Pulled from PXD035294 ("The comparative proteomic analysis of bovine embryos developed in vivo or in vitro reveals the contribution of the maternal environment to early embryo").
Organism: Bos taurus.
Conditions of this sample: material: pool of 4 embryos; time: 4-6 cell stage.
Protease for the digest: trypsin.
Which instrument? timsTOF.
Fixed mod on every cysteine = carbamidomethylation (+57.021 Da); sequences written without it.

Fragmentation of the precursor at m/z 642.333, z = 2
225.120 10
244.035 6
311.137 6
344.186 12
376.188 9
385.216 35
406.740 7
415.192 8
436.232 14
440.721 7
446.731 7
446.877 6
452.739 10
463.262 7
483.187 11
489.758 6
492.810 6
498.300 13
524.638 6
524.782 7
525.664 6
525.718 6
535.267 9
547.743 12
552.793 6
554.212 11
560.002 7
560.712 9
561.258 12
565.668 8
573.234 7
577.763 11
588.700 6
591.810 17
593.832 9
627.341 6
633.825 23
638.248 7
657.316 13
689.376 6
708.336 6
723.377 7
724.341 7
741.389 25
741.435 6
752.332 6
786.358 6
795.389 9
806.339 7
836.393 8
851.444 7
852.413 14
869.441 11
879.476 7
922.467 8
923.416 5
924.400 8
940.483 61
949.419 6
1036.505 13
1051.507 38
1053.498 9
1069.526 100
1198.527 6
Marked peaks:
  385.216 y3 +HTK
  498.300 y4 +I
  627.341 y5 +E
  741.389 y6 +N
  869.441 y7 +Q
  940.483 y8 +A
  1069.526 y9 +E
  535.267 y9++
  591.810 y10++ +I
  344.186 b3 +TIE
  657.316 b6 +AQN
  786.358 b7 +E
  1036.505 b9 +IH
  723.377 y6-H2O
  851.444 y7-H2O
  852.413 y7-NH3
  922.467 y8-H2O
  1051.507 y9-H2O
  633.825 prec-NH3++
Putative peptide: TIEAQNEIHTK (secure, 99%)
Modifications: none
Formula: C54H90N16O20
Calculated mass: 1282.6517 Da
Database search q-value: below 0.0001
Protein match: Myosin VC (MYO5C, F1MX93)
Location: 1263-1273
Organism: Bos taurus
Precursor neutral mass: 1282.651 Da
Order taken from the database: T10-K11